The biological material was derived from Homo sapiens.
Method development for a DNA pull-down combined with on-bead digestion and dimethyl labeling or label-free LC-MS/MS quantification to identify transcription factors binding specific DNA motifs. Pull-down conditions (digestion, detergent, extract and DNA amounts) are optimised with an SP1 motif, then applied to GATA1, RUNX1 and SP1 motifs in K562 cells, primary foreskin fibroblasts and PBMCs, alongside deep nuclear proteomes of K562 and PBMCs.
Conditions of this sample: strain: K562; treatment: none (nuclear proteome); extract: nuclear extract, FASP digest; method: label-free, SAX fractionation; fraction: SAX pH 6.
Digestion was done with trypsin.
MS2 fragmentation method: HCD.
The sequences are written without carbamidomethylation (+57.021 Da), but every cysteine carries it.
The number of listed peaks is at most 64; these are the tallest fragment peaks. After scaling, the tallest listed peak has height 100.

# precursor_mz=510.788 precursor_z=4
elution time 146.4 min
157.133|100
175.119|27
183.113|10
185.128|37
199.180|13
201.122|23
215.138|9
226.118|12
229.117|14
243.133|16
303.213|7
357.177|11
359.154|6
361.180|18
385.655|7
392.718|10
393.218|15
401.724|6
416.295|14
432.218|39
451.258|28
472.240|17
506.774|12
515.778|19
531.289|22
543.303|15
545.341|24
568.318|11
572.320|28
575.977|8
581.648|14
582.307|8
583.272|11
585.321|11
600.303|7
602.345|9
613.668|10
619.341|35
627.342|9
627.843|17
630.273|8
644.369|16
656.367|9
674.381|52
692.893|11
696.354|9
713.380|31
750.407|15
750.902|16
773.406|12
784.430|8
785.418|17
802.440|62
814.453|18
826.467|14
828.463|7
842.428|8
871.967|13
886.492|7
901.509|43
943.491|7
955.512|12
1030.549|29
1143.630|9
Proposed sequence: ALLDKDLQIEVQEELKR
Confidence: confident
PTMs: none
Chemical formula: C89H154N24O30
Calculated monoisotopic mass: 2039.1263 Da
Share of listed intensity explained: 70%
Cleavages seen: 14 of 16
Order not shown by the fragments: A1-L2, L7-Q8
Annotation:
| m/z | ion |
|---|---|
| 175.12 | y1 |
| 303.21 | y2 |
| 416.30 | y3 |
| 545.34 | y4 |
| 674.38 | y5 |
| 802.44 | y6 |
| 401.72 | y6++ |
| 901.51 | y7 |
| 451.26 | y7++ |
| 1030.55 | y8 |
| 515.78 | y8++ |
| 1143.63 | y9 |
| 572.32 | y9++ |
| 692.89 | y11++ |
| 750.41 | y12++ |
| 814.45 | y13++ |
| 543.30 | y13+++ |
| 871.97 | y14++ |
| 581.65 | y14+++ |
| 619.34 | y15+++ |
| 185.13 | b2 |
| 656.37 | b6 |
| 784.43 | y6-H2O |
| 785.42 | y6-NH3 |
| 392.72 | y6-H2O++ |
| 506.77 | y8-H2O++ |
| 627.34 | y10-H2O++ |
| 627.84 | y10-NH3++ |
| 157.13 | a2 |
| 201.12 | internal LD-CO |
| 215.14 | internal IE-CO |
| 229.12 | internal LD |
| 243.13 | internal IE |
| 357.18 | internal DLQ |
| 359.15 | internal DKD |
| 472.24 | internal LDKD |
| 750.90 | y12++ isotope |